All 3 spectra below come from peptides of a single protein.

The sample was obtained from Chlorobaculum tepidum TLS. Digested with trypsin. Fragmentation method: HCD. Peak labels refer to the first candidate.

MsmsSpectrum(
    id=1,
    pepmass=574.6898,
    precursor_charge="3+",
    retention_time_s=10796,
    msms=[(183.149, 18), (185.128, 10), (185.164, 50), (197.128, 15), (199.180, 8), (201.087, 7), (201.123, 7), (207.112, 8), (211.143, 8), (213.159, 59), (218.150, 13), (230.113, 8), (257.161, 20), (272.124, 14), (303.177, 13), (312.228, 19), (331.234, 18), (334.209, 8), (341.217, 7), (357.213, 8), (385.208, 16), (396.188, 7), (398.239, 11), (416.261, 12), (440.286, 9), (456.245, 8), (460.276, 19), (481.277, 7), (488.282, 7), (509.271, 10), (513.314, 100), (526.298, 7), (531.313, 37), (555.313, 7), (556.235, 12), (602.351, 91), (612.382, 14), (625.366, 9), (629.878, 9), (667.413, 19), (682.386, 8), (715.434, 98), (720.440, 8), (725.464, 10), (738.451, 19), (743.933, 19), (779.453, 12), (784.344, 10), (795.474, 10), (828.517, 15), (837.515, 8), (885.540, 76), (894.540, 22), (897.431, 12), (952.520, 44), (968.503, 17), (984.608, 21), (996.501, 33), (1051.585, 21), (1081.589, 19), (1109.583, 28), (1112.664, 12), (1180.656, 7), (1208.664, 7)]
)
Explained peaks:
mz,ion
185.128,internal LA
185.164,a(2)
201.087,internal AE
201.123,y(2)-NH3
213.159,b(2)
218.150,y(2)
272.124,internal AAE
312.228,b(3)
331.234,y(3)
341.217,internal AVGI
385.208,internal LAAE
398.239,internal VLGQ
460.276,y(4)
531.313,y(5)
602.351,y(6)
667.413,b(7)
715.434,y(7)
720.440,b(8)-H2O
738.451,b(8)
828.517,y(8)
837.515,b(9)
885.540,y(9)
894.540,b(10)
984.608,y(10)
1112.664,y(12)
Candidate sequences:
- VLVLGQGAVGILAAELAK: high

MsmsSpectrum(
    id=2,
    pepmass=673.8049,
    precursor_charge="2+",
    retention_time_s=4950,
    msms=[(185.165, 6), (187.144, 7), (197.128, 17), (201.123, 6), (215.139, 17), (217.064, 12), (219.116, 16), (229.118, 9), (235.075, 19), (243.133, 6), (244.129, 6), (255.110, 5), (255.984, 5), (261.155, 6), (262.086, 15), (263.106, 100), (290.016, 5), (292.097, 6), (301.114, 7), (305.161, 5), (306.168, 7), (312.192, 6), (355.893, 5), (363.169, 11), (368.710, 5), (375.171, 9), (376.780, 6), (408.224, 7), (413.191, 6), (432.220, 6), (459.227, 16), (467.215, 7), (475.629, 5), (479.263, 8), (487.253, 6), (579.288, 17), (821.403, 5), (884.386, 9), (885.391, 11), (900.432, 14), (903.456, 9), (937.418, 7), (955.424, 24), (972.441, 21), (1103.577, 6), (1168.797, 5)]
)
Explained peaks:
mz,ion
244.129,y(2)-NH3
261.155,y(2)
262.086,b(2)
375.171,b(3)
408.224,y(3)
479.263,y(4)
955.424,y(8)-NH3
972.441,y(8)
Candidate sequences:
- M[Oxidation]NIDYSQAFNK: high

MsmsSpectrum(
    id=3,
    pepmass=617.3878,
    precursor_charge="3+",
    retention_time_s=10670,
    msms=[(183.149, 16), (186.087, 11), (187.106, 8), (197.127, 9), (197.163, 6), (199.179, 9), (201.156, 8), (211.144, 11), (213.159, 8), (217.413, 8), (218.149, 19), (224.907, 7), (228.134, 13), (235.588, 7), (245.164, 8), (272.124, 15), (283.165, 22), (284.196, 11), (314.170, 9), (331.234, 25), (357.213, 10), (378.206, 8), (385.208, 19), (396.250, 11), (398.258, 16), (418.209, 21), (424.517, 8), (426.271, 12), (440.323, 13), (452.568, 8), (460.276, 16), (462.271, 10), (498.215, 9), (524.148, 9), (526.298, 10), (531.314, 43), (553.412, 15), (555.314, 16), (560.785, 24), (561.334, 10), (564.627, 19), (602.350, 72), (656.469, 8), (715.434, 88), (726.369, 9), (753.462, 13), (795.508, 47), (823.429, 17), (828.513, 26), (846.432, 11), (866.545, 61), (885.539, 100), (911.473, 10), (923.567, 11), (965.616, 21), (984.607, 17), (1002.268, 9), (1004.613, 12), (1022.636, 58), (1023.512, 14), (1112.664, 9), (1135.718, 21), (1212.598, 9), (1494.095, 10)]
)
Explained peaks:
mz,ion
186.087,internal GQ
211.144,b(2)-NH3
213.159,internal VL
218.149,y(2)
228.134,internal GAV
272.124,internal AAE
284.196,internal GIL
314.170,internal AEL
331.234,y(3)
385.208,internal LAAE
398.258,b(8)^2
440.323,b(4)
460.276,y(4)
531.314,y(5)
553.412,b(5)
602.350,y(6)
715.434,y(7)
795.508,b(8)
828.513,y(8)
866.545,b(9)
885.539,y(9)
965.616,b(10)
984.607,y(10)
1022.636,b(11)
1112.664,y(12)
1135.718,b(12)
Candidate sequences:
- KVLVLGQGAVGILAAELAK: high

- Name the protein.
  2-desacetyl-2-hydroxyethyl bacteriochlorophyllide A dehydrogenase (bchC, Q8KCJ7).

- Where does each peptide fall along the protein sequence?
  KVLVLGQGAVGILAAELAK (152-170), VLVLGQGAVGILAAELAK (153-170), MNIDYSQAFNK (247-257).

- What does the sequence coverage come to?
  That is 30 of 337 residues, so 9%.